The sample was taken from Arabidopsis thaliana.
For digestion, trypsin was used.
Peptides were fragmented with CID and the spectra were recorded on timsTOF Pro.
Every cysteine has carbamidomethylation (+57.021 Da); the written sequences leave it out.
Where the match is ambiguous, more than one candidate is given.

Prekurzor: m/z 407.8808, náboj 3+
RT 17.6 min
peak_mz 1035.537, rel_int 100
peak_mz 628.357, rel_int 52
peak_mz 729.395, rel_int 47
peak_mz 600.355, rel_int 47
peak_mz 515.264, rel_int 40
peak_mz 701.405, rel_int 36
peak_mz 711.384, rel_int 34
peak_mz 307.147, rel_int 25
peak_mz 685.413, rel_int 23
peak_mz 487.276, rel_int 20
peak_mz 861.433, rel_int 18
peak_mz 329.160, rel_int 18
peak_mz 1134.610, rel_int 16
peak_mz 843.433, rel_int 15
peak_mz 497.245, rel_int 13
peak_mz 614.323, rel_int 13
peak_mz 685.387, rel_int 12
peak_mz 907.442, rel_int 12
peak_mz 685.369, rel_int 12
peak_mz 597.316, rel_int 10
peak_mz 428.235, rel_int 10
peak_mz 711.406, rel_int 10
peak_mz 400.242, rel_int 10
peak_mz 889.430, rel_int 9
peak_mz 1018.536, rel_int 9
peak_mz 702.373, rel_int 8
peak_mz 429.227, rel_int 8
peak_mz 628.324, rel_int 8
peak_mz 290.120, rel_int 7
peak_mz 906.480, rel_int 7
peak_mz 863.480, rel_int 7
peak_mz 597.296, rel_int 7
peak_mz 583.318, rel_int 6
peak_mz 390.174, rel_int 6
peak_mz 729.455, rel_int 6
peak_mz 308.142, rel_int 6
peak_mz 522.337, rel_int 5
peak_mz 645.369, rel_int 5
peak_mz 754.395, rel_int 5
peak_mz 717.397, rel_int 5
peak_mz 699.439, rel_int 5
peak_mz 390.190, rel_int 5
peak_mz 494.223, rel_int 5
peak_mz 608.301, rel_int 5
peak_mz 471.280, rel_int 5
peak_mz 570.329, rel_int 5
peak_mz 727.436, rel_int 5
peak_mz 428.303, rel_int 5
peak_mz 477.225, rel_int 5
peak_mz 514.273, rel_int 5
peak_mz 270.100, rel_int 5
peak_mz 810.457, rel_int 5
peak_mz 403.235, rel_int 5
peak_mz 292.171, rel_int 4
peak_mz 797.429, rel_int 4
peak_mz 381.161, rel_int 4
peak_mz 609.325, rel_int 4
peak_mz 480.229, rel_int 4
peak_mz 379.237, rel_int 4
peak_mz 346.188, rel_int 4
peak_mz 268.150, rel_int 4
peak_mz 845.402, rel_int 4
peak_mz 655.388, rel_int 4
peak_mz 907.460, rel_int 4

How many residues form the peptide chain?
A total of 11 residues.

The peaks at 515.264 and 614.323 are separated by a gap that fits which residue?
The spacing comes out at 99.059. That corresponds to valine (V), residue mass 99.068.

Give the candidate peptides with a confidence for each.
SVGDRVSITCK (0.98)

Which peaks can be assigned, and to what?
290.120 y2-NH3
307.147 y2
329.160 int GDR
390.190 y3-H2O
497.245 b5-H2O
515.264 b5
597.316 b6-NH3
614.323 b6
797.429 b8-NH3
863.480 y7
1035.537 y9
1134.610 y10

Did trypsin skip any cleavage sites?
Cleavage did not occur after R5; the total is 1.

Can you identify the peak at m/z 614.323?
m/z 614.323: b6, the first 6 residues (SVGDRV), charge 1+.

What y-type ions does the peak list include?
y2, y7, y9 and y10.

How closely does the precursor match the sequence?
By calculation the m/z is 407.8801, which means an error of +1.8 ppm.